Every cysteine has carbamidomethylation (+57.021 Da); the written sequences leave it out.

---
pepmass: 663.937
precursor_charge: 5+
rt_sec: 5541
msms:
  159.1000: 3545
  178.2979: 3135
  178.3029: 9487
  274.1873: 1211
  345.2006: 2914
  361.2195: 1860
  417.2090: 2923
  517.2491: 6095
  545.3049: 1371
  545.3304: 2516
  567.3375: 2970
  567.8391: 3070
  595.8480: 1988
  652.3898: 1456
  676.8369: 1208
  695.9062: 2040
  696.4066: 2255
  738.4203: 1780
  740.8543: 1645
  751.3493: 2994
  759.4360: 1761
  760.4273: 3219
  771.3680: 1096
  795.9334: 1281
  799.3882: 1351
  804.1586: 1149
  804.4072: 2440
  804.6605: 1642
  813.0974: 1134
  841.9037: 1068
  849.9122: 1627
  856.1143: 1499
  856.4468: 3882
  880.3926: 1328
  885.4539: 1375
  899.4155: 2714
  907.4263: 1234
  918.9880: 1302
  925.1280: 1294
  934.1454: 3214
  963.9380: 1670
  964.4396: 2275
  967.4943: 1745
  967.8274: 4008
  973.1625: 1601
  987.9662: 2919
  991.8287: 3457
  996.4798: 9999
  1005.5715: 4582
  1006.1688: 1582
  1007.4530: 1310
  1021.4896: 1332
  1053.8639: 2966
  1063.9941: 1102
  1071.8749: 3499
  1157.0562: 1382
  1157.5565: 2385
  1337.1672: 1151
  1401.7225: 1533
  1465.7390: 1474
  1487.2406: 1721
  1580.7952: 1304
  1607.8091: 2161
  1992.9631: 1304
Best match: SQPSKTLFVKGLSEDTTEETLKESFDGSVR (confidence 99%)
Intensity explained: 51% | Species: Homo sapiens | Precursor neutral mass: 3314.649 Da
Marked peaks: 159.1000 -> z1, 274.1873 -> y2, 345.2006 -> z3, 361.2195 -> y3, 417.2090 -> c4, 517.2491 -> z5, 545.3049 -> c5, 567.3375 -> c10++, 567.8391 -> c10++ 13C, 595.8480 -> c11++, 652.3898 -> c12++, 695.9062 -> c13++, 696.4066 -> c13++ 13C, 740.8543 -> z13++, 751.3493 -> z7, 759.4360 -> c7, 760.4273 -> c14++, 771.3680 -> z21+++, 813.0974 -> c22+++, 841.9037 -> z15++, 856.1143 -> c23+++, 856.4468 -> c23+++ 13C, 880.3926 -> z8, 899.4155 -> z16++, 918.9880 -> c17++, 934.1454 -> c25+++, 963.9380 -> z17++, 964.4396 -> z17++ 13C, 967.4943 -> z26+++, 967.8274 -> z26+++ 13C, 1005.5715 -> c9, 1007.4530 -> z18++, 1063.9941 -> z19++

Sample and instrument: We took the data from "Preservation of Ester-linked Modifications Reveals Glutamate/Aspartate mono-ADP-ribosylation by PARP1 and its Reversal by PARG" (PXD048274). organism=Homo sapiens. The study develops sample preparation that preserves labile ester-linked modifications to detect aspartate/glutamate mono-ADP-ribosylation by PARP1 and its removal by PARG. These runs are mono-ADP-ribose peptide enrichments (AbD43647 antibody) from H2O2-treated HPF1 knockout U2OS cells, prepared as whole cell lysate or nuclear soluble fraction and acquired with HCD- or ETD-based methods. Experimental condition: strain: U2OS; material: cells; genotype: HPF1 knockout; treatment: hydrogen peroxide; dose: 2 mM; time: 10 min; extract: whole cell lysate, mono-ADP-ribose peptide enrichment. Cleavage enzyme: trypsin. Instrument: Orbitrap Fusion Lumos (fragmentation by ETD).